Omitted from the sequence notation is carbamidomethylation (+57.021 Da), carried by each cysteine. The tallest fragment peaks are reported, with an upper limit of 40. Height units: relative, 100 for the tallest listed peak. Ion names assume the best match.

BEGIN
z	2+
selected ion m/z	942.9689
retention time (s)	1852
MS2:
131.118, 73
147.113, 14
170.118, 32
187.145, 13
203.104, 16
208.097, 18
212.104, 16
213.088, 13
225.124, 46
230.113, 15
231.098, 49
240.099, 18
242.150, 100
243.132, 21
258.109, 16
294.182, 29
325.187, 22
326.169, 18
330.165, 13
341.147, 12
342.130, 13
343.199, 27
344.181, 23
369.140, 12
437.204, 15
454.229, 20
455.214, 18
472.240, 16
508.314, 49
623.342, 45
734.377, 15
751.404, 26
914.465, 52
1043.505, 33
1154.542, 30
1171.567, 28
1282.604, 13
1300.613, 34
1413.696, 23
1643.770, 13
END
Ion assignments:
y(1): 147.113
internal-TE-CO: 203.104
internal-QT-H2O: 212.104
internal-TE-H2O: 213.088
b(2)-NH3: 225.124
internal-QT: 230.113
internal-TE: 231.098
internal-EQ-H2O: 240.099
b(2): 242.150
internal-EQ: 258.109
y(2): 294.182
b(3)-H2O: 325.187
b(3)-NH3: 326.169
internal-DK(+86.04): 330.165
b(3): 343.199
internal-TEL: 344.181
b(4)-H2O: 454.229
b(4)-NH3: 455.214
b(4): 472.240
y(3): 508.314
y(4): 623.342
y(5)-NH3: 734.377
y(5): 751.404
y(6): 914.465
y(7): 1043.505
y(8)-NH3: 1154.542
y(8): 1171.567
y(9)-H2O: 1282.604
y(9): 1300.613
y(10): 1413.696
y(12): 1643.770
Potential peptides: {"LQTELEQEYQDK(+86.04)FK": 0.90}
Modifications: hydroxyisobutyrylation on K12; Theoretical neutral mass: 1883.9153 Da; Precursor error: +4.2 ppm; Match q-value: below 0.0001; Precursor neutral mass: 1883.923 Da; Residues whose order the peaks leave open: L1-Q2

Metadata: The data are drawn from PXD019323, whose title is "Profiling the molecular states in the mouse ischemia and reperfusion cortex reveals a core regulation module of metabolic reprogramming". The material is from Mus musculus. Brain tissue lysed in 8 M urea, reduced, alkylated, trypsin digested; lactylpeptides enriched with pan anti-lactyllysine antibody beads; nanoLC (EASY-nLC 1000, 15 cm C18) on Q Exactive Plus, DDA top 12. Proteins were proteolysed with trypsin. The instrument was Q Exactive Plus, and the fragmentation method was HCD.